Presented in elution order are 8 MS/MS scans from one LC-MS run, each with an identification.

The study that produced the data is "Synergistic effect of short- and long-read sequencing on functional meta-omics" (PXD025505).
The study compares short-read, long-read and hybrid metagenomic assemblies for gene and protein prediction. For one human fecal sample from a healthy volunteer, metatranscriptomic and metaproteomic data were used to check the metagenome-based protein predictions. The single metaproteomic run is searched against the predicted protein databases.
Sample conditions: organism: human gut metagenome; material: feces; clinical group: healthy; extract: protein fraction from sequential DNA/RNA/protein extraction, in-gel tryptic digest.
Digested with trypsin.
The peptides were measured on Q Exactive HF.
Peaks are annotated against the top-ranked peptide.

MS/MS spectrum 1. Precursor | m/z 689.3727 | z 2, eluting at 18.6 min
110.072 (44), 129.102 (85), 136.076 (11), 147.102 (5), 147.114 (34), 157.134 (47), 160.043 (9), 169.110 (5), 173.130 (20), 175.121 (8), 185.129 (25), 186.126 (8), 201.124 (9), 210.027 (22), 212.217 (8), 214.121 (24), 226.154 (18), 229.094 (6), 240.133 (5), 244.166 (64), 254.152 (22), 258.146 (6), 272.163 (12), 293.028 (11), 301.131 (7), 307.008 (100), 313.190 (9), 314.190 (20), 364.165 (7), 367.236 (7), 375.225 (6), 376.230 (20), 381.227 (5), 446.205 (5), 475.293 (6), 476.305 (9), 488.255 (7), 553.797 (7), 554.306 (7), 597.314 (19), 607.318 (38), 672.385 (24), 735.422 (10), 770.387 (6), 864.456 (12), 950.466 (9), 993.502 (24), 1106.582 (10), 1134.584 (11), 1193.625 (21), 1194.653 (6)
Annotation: 147.114 = y1 +K, 244.166 = y2 +P, 381.227 = y3 +H, 607.318 = y5 +PE, 735.422 = y6 +K, 864.456 = y7 +E, 993.502 = y8 +E, 1106.582 = y9 +I, 553.797 = y9^2+, 1193.625 = y10 +S, 597.314 = y10^2+, 185.129 = b2 +AI, 272.163 = b3 +S, 1134.584 = b10, 129.102 = y1-18, 226.154 = y2-18, 488.255 = y8-18^2+, 254.152 = b3-18, 367.236 = b4-18, 157.134 = a2, 173.130 = internal IS-28, 201.124 = internal IS, 240.133 = internal EK-18, 258.146 = internal EK, 364.165 = internal PEH, 110.072 = immonium H
Interpretation: AISIEEKPEHPK (0.99)
PTMs: none

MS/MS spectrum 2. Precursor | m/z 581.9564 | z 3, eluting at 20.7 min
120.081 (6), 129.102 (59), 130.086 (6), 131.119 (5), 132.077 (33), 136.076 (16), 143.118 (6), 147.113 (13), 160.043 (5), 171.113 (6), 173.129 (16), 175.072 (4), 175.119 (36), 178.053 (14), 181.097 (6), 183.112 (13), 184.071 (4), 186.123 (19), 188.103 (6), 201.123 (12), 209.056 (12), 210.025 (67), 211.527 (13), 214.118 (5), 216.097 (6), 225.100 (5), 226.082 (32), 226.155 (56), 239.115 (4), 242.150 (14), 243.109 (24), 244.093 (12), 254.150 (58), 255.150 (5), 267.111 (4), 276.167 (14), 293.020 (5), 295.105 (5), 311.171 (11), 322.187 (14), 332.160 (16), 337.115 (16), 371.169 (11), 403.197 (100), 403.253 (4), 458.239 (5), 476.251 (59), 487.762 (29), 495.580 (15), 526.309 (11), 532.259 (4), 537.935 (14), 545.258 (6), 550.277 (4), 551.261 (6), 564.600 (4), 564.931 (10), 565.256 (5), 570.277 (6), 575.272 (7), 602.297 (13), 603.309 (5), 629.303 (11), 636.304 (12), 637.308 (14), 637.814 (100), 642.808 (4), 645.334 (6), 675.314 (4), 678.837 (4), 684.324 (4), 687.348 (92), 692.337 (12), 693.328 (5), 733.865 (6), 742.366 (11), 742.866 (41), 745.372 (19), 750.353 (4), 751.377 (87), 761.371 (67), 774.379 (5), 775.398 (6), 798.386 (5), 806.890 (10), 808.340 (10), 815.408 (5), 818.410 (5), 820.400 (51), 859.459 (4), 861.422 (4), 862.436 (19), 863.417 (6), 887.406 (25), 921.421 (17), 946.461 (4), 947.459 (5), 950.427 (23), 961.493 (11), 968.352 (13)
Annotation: 175.119 = y1 +R, 276.167 = y2 +T, 526.309 = y4 +HL, 818.410 = y6 +YE, 487.762 = y7^2+ +R, 602.297 = y9^2+ +ND, 637.814 = y10^2+ +A, 687.348 = y11^2+ +V, 751.377 = y12^2+ +Q, 815.408 = y13^2+ +Q, 243.109 = b2 +NQ, 371.169 = b3 +Q, 545.258 = b9^2+, 186.123 = y3-18^2+, 629.303 = y10-17^2+, 678.837 = y11-17^2+, 742.366 = y12-18^2+, 742.866 = y12-17^2+, 806.890 = y13-17^2+, 225.100 = b2-18, 226.082 = b2-17, 637.308 = b6-18, 136.076 = immonium Y
Interpretation: NQQVANDRYEHLTR (0.99)
PTMs: none

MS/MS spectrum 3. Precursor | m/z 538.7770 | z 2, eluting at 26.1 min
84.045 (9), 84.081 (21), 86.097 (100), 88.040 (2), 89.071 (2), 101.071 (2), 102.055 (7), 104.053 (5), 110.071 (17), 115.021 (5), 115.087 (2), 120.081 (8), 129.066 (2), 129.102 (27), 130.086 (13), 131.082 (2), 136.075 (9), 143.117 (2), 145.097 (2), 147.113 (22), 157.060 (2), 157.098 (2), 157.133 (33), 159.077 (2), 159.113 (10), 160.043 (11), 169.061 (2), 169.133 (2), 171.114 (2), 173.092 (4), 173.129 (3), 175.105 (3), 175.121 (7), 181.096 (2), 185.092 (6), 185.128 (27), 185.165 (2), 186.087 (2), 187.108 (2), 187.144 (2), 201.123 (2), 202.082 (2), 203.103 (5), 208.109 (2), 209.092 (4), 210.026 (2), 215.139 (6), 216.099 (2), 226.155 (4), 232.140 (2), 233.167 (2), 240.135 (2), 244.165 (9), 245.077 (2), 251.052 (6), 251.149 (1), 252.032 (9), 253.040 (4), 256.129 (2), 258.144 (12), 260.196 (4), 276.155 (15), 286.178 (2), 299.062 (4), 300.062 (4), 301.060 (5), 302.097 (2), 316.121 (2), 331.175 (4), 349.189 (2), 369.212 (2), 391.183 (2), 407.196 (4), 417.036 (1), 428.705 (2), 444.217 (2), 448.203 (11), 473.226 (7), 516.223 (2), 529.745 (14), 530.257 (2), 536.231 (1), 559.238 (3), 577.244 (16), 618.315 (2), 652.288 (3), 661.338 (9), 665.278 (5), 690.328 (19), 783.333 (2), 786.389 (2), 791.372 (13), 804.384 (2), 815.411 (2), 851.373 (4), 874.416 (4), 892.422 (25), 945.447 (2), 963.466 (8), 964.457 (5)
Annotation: 147.113 = y1 +K, 276.155 = y2 +E, 391.183 = y3 +D, 448.203 = y4 +G, 577.244 = y5 +E, 690.328 = y6 +L, 791.372 = y7 +T, 892.422 = y8 +T, 963.466 = y9 +A, 185.128 = b2 +LA, 286.178 = b3 +T, 129.102 = y1-18, 130.086 = y1-17, 258.144 = y2-18, 559.238 = y5-18, 874.416 = y8-18, 945.447 = y9-18, 473.226 = y9-18^2+, 369.212 = b4-18, 157.133 = a2, 530.257 = p-17^2+, 145.097 = internal AT-28, 173.092 = internal AT, 185.092 = internal TT-18, 187.144 = internal TL-28, 203.103 = internal TT, 215.139 = internal TL, 245.077 = internal DE, 302.097 = internal EGD, 84.045 = immonium E-18, 84.081 = immonium K-17, 86.097 = immonium L/I, 88.040 = immonium D, 102.055 = immonium E
Interpretation: LATTLEGDEK (0.99)
PTMs: none

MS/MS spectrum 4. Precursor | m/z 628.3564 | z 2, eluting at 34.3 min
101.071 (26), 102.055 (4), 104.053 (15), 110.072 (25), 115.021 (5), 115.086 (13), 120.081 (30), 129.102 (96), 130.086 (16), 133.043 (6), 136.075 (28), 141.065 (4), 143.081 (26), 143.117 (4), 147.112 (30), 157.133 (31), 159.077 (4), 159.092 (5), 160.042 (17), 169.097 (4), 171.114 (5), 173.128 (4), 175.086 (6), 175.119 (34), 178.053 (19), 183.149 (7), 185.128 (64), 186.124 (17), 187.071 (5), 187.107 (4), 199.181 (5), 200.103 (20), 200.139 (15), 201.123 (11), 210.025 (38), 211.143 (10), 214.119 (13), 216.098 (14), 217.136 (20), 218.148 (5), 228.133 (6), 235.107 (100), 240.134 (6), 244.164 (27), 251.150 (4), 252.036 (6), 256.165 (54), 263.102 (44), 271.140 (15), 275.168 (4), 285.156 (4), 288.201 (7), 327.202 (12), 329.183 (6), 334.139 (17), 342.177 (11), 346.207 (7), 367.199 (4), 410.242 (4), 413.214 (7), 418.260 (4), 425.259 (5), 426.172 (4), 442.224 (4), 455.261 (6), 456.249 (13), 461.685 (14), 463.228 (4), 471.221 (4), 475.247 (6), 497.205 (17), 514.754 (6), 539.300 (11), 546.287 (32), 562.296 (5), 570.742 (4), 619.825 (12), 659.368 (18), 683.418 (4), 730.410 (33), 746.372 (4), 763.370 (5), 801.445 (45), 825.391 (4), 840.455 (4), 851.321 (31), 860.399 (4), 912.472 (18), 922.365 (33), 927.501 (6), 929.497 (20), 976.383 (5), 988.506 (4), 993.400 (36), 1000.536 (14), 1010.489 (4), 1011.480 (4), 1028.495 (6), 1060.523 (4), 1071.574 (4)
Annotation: 147.112 = y1 +K, 218.148 = y2 +A, 346.207 = y3 +Q, 475.247 = y4 +E, 546.287 = y5 +A, 659.368 = y6 +I, 730.410 = y7 +A, 801.445 = y8 +A, 929.497 = y9 +Q, 1000.536 = y10 +A, 1071.574 = y11 +A, 185.128 = b2 +LA, 256.165 = b3 +A, 327.202 = b4 +A, 455.261 = b5 +Q, 129.102 = y1-18, 130.086 = y1-17, 200.139 = y2-18, 201.123 = y2-17, 329.183 = y3-17, 912.472 = y9-17, 456.249 = y9-18^2+, 157.133 = a2, 214.119 = internal AAA, 271.140 = internal AAQ, 342.177 = internal AAAQ, 101.071 = immonium Q, 102.055 = immonium E
Interpretation: LAAAQAAIAEQAK (0.99)
PTMs: none

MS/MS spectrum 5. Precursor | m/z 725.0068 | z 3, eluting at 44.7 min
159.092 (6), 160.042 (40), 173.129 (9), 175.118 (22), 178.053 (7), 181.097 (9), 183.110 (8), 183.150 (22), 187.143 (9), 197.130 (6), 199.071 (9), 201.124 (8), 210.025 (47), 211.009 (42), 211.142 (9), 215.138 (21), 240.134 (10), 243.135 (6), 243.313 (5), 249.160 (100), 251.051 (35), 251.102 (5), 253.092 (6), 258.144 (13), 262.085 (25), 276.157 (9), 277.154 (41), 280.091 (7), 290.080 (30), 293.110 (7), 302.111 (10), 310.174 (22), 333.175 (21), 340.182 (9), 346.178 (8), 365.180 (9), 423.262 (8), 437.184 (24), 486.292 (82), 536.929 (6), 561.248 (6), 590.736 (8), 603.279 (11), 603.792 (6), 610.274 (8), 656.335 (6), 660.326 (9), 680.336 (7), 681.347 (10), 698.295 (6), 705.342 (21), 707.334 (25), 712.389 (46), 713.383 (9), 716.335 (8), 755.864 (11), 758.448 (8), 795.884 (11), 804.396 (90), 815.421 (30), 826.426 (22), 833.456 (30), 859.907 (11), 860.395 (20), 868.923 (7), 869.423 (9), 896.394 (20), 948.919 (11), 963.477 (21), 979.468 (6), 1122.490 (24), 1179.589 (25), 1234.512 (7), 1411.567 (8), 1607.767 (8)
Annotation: 276.157 = y2 +EK, 486.292 = y4 +PL, 712.389 = y6 +PE, 826.426 = y7 +N, 963.477 = y8 +H, 705.342 = y12^2+, 755.864 = y13^2+ +T, 1607.767 = y14 +P, 804.396 = y14^2+, 868.923 = y15^2+ +E, 948.919 = y16^2+ +C[+57.0215], 277.154 = b2 +LY, 437.184 = b3 +C[+57.0215], 258.144 = y2-18, 795.884 = y14-17^2+, 859.907 = y15-18^2+, 860.395 = y15-17^2+, 249.160 = a2, 183.150 = internal PL-28, 211.142 = internal PL, 215.138 = internal LE-28, 243.135 = internal LE, 262.085 = internal C[+57.0215]E-28, 290.080 = internal C[+57.0215]E, 869.423 = y15^2+ M+1
Interpretation: LYC[+57.0215]EPTGNFQHNPEPLEK (0.99)
PTMs: carbamidomethylation on C3

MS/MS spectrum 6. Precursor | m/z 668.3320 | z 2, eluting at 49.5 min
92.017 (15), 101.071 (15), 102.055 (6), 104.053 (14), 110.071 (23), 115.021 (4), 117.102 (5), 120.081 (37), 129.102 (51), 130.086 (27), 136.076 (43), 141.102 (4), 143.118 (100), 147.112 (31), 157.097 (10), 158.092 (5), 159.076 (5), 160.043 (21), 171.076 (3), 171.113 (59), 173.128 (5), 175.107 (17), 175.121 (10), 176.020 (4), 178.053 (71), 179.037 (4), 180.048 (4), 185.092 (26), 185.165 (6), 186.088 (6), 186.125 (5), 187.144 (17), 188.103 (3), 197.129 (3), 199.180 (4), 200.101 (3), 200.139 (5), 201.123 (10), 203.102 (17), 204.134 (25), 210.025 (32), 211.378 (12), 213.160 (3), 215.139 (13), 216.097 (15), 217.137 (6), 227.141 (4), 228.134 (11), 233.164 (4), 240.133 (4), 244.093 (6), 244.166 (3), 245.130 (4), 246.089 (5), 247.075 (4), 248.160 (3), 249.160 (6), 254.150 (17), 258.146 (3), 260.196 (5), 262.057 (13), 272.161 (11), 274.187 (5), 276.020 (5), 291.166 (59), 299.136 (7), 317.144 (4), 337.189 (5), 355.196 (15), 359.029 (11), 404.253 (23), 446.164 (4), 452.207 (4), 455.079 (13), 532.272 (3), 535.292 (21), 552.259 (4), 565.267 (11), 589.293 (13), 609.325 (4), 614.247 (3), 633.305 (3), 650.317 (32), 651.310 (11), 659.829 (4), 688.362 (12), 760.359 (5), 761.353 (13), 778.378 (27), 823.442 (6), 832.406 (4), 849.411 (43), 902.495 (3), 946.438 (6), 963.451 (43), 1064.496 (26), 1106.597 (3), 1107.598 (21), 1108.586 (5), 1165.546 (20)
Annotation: 147.112 = y1 +K, 204.134 = y2 +G, 291.166 = y3 +S, 404.253 = y4 +L, 535.292 = y5 +M, 650.317 = y6 +D, 778.378 = y7 +Q, 849.411 = y8 +A, 963.451 = y9 +N, 1064.496 = y10 +T, 1165.546 = y11 +T, 171.113 = b2 +GI, 272.161 = b3 +T, 129.102 = y1-18, 130.086 = y1-17, 186.125 = y2-18, 317.144 = y6-17^2+, 760.359 = y7-18, 761.353 = y7-17, 946.438 = y9-17, 254.150 = b3-18, 355.196 = b4-18, 143.118 = a2, 244.166 = a3, 659.829 = p-17^2+, 158.092 = internal NA-28, 173.128 = internal LS-28, 175.107 = internal TT-28, 185.092 = internal TT-18, 186.088 = internal NA, 187.144 = internal IT-28, 188.103 = internal TN-28, 197.129 = internal IT-18, 200.101 = internal AQ, 201.123 = internal LS, 203.102 = internal TT, 215.139 = internal IT, 216.097 = internal TN, 217.137 = internal ML-28, 240.133 = internal LSG-18, 244.093 = internal QD, 245.130 = internal ML, 247.075 = internal DM, 258.146 = internal LSG, 101.071 = immonium Q, 104.053 = immonium M
Interpretation: GITTNAQDMLSGK (0.99)
PTMs: none

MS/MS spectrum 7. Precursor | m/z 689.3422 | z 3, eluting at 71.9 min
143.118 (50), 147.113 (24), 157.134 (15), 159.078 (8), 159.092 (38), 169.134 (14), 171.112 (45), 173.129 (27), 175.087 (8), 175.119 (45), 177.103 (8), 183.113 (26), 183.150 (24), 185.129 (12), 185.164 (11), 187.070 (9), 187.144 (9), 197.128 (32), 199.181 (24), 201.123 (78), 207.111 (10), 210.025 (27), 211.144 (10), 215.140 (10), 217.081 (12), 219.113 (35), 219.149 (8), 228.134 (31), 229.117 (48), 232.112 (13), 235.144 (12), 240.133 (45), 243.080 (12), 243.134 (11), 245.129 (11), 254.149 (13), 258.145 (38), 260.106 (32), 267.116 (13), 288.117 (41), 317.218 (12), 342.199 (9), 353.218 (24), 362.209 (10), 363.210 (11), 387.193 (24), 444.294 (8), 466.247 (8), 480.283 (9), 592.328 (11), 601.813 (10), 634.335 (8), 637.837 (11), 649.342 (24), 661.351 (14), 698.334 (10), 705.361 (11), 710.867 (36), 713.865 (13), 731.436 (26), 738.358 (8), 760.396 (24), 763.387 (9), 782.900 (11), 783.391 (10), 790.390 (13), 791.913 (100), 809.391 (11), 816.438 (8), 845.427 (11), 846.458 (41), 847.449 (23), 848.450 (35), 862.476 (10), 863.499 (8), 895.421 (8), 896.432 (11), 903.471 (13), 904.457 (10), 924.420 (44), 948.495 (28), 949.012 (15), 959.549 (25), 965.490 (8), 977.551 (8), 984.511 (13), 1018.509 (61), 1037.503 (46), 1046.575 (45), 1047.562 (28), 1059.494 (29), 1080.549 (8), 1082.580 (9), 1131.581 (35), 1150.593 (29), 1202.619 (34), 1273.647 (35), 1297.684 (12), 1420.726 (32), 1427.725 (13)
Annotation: 147.113 = y1 +K, 661.351 = y6, 790.390 = y7 +E, 903.471 = y8 +L, 1018.509 = y9 +D, 1131.581 = y10 +I, 1202.619 = y11 +A, 601.813 = y11^2+, 1273.647 = y12 +A, 1420.726 = y13 +F, 710.867 = y13^2+, 760.396 = y14^2+ +V, 260.106 = b2 +VC[+57.0215], 896.432 = b16^2+, 201.123 = y2-17, 258.145 = y3-17, 387.193 = y4-17, 232.112 = a2, 288.117 = internal TDA, 342.199 = internal IDL
Interpretation: VC[+57.0215]TDAVFAAIDLEKEEGAK (0.99)
PTMs: carbamidomethylation on C2
Apparently also in the isolation window: VASLIGVEGGHSIDSSLGVLR [z=3] - 171.112 = b2, 175.119 = y1, 444.294 = y4, 731.436 = y7, 846.458 = y8, 959.549 = y9, 1046.575 = y10, 1297.684 = y13

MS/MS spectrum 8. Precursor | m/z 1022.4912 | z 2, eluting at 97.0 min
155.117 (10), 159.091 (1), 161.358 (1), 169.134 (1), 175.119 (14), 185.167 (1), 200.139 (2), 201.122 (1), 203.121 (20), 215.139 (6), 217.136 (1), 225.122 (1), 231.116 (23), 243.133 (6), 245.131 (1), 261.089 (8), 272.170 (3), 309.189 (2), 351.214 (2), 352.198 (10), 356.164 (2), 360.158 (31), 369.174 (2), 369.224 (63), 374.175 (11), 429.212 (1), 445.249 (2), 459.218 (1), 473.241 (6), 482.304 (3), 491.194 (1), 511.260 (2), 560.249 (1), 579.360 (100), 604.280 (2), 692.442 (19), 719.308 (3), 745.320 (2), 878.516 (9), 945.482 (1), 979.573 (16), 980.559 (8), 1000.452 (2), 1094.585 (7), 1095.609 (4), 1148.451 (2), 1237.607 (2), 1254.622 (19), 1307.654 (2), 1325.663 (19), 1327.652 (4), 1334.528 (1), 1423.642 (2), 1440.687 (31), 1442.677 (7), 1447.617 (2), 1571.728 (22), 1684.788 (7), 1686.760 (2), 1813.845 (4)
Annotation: 175.119 = y1 +R, 272.170 = y2 +P, 369.224 = y3 +P, 482.304 = y4 +L, 579.360 = y5 +P, 692.442 = y6 +I, 878.516 = y7 +W, 979.573 = y8 +T, 1094.585 = y9 +D, 1254.622 = y10 +C[+57.0215], 1325.663 = y11 +A, 1440.687 = y12 +D, 1571.728 = y13 +M, 1813.845 = y15 +EL, 231.116 = b2 +VM, 360.158 = b3 +E, 473.241 = b4 +L, 604.280 = b5 +M, 719.308 = b6 +D, 351.214 = y3-18, 352.198 = y3-17, 1237.607 = y10-17, 1307.654 = y11-18, 1423.642 = y12-17, 1148.451 = b10-18, 1334.528 = b11-18, 1447.617 = b12-18, 203.121 = a2, 445.249 = a4, 215.139 = internal EL-28, 217.136 = internal LM-28, 225.122 = internal EL-18, 243.133 = internal EL, 245.131 = internal LM, 261.089 = internal ME, 356.164 = internal MEL-18, 374.175 = internal MEL, 159.091 = immonium W
Interpretation: VMELMDAC[+57.0215]DTWIPLPPR (0.99)
PTMs: carbamidomethylation on C8